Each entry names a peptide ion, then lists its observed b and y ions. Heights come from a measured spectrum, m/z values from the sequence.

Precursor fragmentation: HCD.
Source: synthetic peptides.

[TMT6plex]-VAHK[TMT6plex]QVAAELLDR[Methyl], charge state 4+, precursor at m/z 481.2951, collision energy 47
mz:189.135 ab:0.51 (y1)
mz:269.171 ab:0.31 (b3++)
mz:298.869 ab:0.15 (b4+++)
mz:304.162 ab:0.10 (y2)
mz:329.239 ab:0.36 (b1)
mz:341.555 ab:0.24 (b5+++)
mz:374.578 ab:0.02 (b6+++)
mz:400.276 ab:1.00 (b2)
mz:417.246 ab:0.15 (y3)
mz:447.800 ab:0.68 (b4++)
mz:511.829 ab:0.16 (b5++)
mz:530.330 ab:0.13 (y4)
mz:537.335 ab:0.09 (b3)
mz:561.363 ab:0.04 (b6++)
mz:596.882 ab:0.03 (b7++)
mz:632.401 ab:0.02 (b8++)
mz:659.372 ab:0.07 (y5)
mz:730.409 ab:0.10 (y6)
mz:801.446 ab:0.08 (y7)
mz:900.515 ab:0.01 (y8)

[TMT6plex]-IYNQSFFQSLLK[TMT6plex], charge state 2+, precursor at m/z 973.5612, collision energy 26
mz:343.254 ab:0.74 (b1)
mz:376.276 ab:1.00 (y1)
mz:489.360 ab:0.47 (y2)
mz:506.318 ab:0.37 (b2)
mz:602.444 ab:0.18 (y3)
mz:620.361 ab:0.25 (b3)
mz:689.476 ab:0.36 (y4)
mz:748.419 ab:0.35 (b4)
mz:802.438 ab:0.05 (y11++)
mz:817.534 ab:0.22 (y5)
mz:835.451 ab:0.25 (b5)
mz:982.520 ab:0.27 (b6)
mz:1111.671 ab:0.22 (y7)
mz:1129.588 ab:0.21 (b7)
mz:1198.703 ab:0.36 (y8)
mz:1257.646 ab:0.27 (b8)
mz:1326.762 ab:0.16 (y9)
mz:1344.679 ab:0.15 (b9)
mz:1440.805 ab:0.30 (y10)
mz:1457.763 ab:0.22 (b10)
mz:1570.847 ab:0.40 (b11)
mz:1603.868 ab:0.43 (y11)

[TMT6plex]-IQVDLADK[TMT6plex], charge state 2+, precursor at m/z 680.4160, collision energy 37
mz:343.254 ab:0.59 (b1)
mz:376.276 ab:1.00 (y1)
mz:471.313 ab:0.57 (b2)
mz:491.303 ab:0.22 (y2)
mz:509.293 ab:0.15 (y7++)
mz:562.340 ab:0.24 (y3)
mz:570.381 ab:0.21 (b3)
mz:675.424 ab:0.53 (y4)
mz:685.408 ab:0.65 (b4)
mz:790.451 ab:0.25 (y5)
mz:798.492 ab:0.23 (b5)
mz:869.529 ab:0.16 (b6)
mz:889.519 ab:0.22 (y6)
mz:984.556 ab:0.38 (b7)
mz:1017.578 ab:0.41 (y7)

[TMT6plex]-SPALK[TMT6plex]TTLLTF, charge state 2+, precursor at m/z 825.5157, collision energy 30
mz:166.086 ab:0.01 (y1)
mz:267.134 ab:0.04 (y2)
mz:317.202 ab:0.26 (b1)
mz:478.321 ab:0.07 (b5++)
mz:485.292 ab:0.02 (b3)
mz:528.845 ab:0.04 (b6++)
mz:579.368 ab:0.26 (b7++)
mz:598.376 ab:0.03 (b4)
mz:635.910 ab:0.62 (b8++)
mz:667.418 ab:0.04 (y10++)
mz:692.452 ab:1.00 (b9++)
mz:742.976 ab:0.49 (b10++)
mz:955.634 ab:0.02 (b5)
mz:1052.655 ab:0.03 (y7)
mz:1157.729 ab:0.01 (b7)
mz:1165.739 ab:0.02 (y8)
mz:1270.813 ab:0.01 (b8)
mz:1333.829 ab:0.15 (y10)

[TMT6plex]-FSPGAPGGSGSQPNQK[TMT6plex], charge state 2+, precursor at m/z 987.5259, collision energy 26
mz:376.276 ab:0.01 (y1)
mz:377.239 ab:0.01 (b1)
mz:464.271 ab:0.02 (b2)
mz:504.334 ab:0.01 (y2)
mz:618.345 ab:0.01 (b4)
mz:643.339 ab:0.01 (y11++)
mz:678.857 ab:0.01 (y12++)
mz:689.382 ab:0.03 (b5)
mz:715.430 ab:0.02 (y4)
mz:755.894 ab:0.02 (y14++)
mz:786.435 ab:0.01 (b6)
mz:799.410 ab:0.01 (y15++)
mz:843.456 ab:0.01 (b7)
mz:900.478 ab:0.01 (b8)
mz:930.521 ab:0.01 (y6)
mz:987.510 ab:1.00 (b9)
mz:1044.531 ab:0.01 (b10)
mz:1074.574 ab:0.01 (y8)
mz:1131.596 ab:0.01 (y9)
mz:1188.617 ab:0.01 (y10)
mz:1259.622 ab:0.01 (b12)
mz:1285.670 ab:0.03 (y11)
mz:1356.707 ab:0.01 (y12)
mz:1413.728 ab:0.01 (y13)
mz:1470.718 ab:0.01 (b14)
mz:1510.781 ab:0.01 (y14)
mz:1597.813 ab:0.01 (y15)
mz:1598.776 ab:0.01 (b15)

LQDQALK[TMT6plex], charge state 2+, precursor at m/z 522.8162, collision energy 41
mz:242.150 ab:0.29 (b2)
mz:357.177 ab:0.12 (b3)
mz:376.276 ab:1.00 (y1)
mz:489.360 ab:0.70 (y2)
mz:560.397 ab:0.51 (y3)
mz:688.456 ab:0.21 (y4)
mz:803.482 ab:0.44 (y5)

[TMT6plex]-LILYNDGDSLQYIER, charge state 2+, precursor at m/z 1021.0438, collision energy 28
mz:175.119 ab:0.38 (y1)
mz:304.162 ab:0.08 (y2)
mz:343.254 ab:0.79 (b1)
mz:417.246 ab:0.05 (y3)
mz:456.338 ab:0.91 (b2)
mz:569.422 ab:0.73 (b3)
mz:580.309 ab:0.09 (y4)
mz:708.367 ab:0.06 (y5)
mz:732.486 ab:0.38 (b4)
mz:821.452 ab:0.04 (y6)
mz:846.529 ab:0.19 (b5)
mz:908.484 ab:1.00 (y7)
mz:961.556 ab:0.97 (b6)
mz:1080.532 ab:0.96 (y9)
mz:1133.604 ab:0.71 (b8)
mz:1195.559 ab:0.14 (y10)
mz:1220.636 ab:0.05 (b9)
mz:1309.602 ab:0.26 (y11)
mz:1333.720 ab:0.07 (b10)
mz:1461.779 ab:0.11 (b11)
mz:1472.665 ab:0.32 (y12)
mz:1585.749 ab:0.30 (y13)
mz:1624.842 ab:0.06 (b12)
mz:1698.833 ab:0.15 (y14)

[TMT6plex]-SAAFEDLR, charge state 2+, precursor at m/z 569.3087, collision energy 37
mz:175.119 ab:0.20 (y1)
mz:288.203 ab:1.00 (y2)
mz:317.202 ab:0.08 (b1)
mz:388.239 ab:0.10 (b2)
mz:403.230 ab:0.04 (y3)
mz:459.276 ab:0.18 (b3)
mz:606.345 ab:0.14 (b4)
mz:679.341 ab:0.01 (y5)
mz:735.387 ab:0.13 (b5)
mz:750.378 ab:0.03 (y6)
mz:821.415 ab:0.05 (y7)
mz:850.414 ab:0.74 (b6)

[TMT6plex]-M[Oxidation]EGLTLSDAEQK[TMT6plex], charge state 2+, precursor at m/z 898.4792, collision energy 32
mz:376.276 ab:0.44 (y1)
mz:377.206 ab:0.18 (b1)
mz:504.334 ab:0.50 (y2)
mz:506.248 ab:0.16 (b2)
mz:563.270 ab:0.09 (b3)
mz:633.377 ab:0.16 (y3)
mz:676.354 ab:0.14 (b4)
mz:704.414 ab:1.00 (y4)
mz:777.401 ab:0.13 (b5)
mz:819.441 ab:0.23 (y5)
mz:890.485 ab:0.14 (b6)
mz:906.473 ab:0.47 (y6)
mz:977.518 ab:0.04 (b7)
mz:1019.557 ab:0.30 (y7)
mz:1092.544 ab:0.22 (b8)
mz:1120.605 ab:0.40 (y8)
mz:1163.582 ab:0.04 (b9)
mz:1233.689 ab:0.08 (y9)
mz:1290.710 ab:0.36 (y10)
mz:1292.624 ab:0.10 (b10)
mz:1419.753 ab:0.23 (y11)

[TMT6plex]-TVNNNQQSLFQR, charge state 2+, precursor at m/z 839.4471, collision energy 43
mz:175.119 ab:0.77 (y1)
mz:303.178 ab:0.19 (y2)
mz:331.218 ab:1.00 (b1)
mz:430.286 ab:0.54 (b2)
mz:450.246 ab:0.17 (y3)
mz:544.329 ab:0.38 (b3)
mz:563.330 ab:0.12 (y4)
mz:650.362 ab:0.13 (y5)
mz:658.372 ab:0.47 (b4)
mz:772.415 ab:0.28 (b5)
mz:778.421 ab:0.08 (y6)
mz:900.474 ab:0.27 (b6)
mz:1134.565 ab:0.08 (y9)
mz:1248.608 ab:0.15 (y10)
mz:1503.775 ab:0.09 (b11)

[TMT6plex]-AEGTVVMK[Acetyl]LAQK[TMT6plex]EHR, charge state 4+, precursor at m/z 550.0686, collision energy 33
mz:175.119 ab:0.09 (y1)
mz:312.178 ab:0.11 (y2)
mz:333.196 ab:0.02 (y6+++)
mz:370.891 ab:0.02 (y7+++)
mz:399.743 ab:0.02 (y4++)
mz:427.593 ab:0.04 (y8+++)
mz:430.250 ab:0.03 (b2)
mz:441.220 ab:0.03 (y3)
mz:463.772 ab:0.07 (y5++)
mz:471.273 ab:0.06 (y9+++)
mz:487.271 ab:0.05 (b3)
mz:499.291 ab:0.38 (y6++)
mz:504.296 ab:0.07 (y10+++)
mz:544.305 ab:0.09 (b8++)
mz:555.833 ab:0.55 (y7++)
mz:588.319 ab:0.46 (b4)
mz:640.885 ab:0.61 (y8++)
mz:687.387 ab:0.58 (b5)
mz:706.406 ab:1.00 (y9++)
mz:755.940 ab:0.38 (y10++)
mz:786.456 ab:0.22 (b6)
mz:805.474 ab:0.03 (y11++)
mz:917.496 ab:0.06 (b7)